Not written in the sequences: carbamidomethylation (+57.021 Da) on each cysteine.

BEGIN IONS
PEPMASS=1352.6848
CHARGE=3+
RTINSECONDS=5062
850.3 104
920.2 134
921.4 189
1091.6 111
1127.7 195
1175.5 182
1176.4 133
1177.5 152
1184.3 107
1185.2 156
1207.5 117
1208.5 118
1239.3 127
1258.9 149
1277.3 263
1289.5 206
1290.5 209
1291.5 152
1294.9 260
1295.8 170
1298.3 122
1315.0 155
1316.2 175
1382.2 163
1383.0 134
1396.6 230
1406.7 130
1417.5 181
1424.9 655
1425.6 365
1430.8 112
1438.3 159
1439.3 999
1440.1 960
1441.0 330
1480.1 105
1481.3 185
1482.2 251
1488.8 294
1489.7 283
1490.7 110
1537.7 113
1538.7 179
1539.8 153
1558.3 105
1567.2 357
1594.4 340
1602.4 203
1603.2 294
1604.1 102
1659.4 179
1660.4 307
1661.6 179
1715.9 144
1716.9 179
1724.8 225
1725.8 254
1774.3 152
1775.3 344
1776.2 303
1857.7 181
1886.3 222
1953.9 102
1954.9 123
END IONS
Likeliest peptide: unidentified

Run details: Proteolytic enzyme: trypsin. The technique used to fragment the peptides was CID. Fragment tolerance: 0.5 m/z.